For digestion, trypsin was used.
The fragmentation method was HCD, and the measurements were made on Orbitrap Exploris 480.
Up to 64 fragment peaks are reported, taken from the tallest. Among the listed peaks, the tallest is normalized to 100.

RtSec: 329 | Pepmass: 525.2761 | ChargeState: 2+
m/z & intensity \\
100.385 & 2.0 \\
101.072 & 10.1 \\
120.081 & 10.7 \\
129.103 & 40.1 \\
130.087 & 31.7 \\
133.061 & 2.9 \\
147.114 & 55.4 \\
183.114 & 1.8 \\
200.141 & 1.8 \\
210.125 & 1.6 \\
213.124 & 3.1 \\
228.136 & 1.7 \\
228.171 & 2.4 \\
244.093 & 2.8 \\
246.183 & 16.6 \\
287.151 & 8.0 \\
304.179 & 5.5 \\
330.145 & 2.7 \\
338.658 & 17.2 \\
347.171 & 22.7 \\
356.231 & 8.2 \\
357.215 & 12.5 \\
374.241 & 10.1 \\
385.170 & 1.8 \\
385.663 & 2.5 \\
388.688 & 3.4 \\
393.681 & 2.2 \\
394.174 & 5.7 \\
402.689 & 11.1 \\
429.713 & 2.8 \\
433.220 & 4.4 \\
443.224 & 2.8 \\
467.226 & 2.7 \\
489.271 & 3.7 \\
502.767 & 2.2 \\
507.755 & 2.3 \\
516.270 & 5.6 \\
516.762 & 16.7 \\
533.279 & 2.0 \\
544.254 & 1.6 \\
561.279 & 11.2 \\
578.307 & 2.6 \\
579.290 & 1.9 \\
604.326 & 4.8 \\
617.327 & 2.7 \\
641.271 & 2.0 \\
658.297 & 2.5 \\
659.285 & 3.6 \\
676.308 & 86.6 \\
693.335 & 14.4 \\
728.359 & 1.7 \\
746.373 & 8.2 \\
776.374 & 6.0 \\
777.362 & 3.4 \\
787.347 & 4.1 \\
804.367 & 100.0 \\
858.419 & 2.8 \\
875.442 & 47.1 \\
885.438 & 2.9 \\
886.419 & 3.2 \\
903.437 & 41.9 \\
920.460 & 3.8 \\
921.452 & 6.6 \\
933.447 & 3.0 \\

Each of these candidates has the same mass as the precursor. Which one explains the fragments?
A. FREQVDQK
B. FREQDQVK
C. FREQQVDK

The peptide is FREQDQVK (B).

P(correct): 99%
Identified fragments:
101.072	Imm-Q
120.081	Imm-F
129.103	y1-H2O
130.087	y1-NH3
147.114	y1
200.141	internal-QV-CO
228.136	internal-QV
228.171	y2-H2O
244.093	internal-QD
246.183	y2
287.151	b2-NH3
304.179	b2
330.145	b5-NH3^2
338.658	b5^2
356.231	y3-H2O
357.215	y3-NH3
374.241	y3
393.681	b6-H2O^2
394.174	b6-NH3^2
402.689	b6^2
433.220	b3
443.224	y7-NH3^2
489.271	y4
516.270	precursor-H2O^2
516.762	precursor-NH3^2
544.254	b4-NH3
561.279	b4
617.327	y5
658.297	b5-H2O
659.285	b5-NH3
676.308	b5
728.359	y6-H2O
746.373	y6
776.374	a6
787.347	b6-NH3
804.367	b6
875.442	a7
886.419	b7-NH3
903.437	b7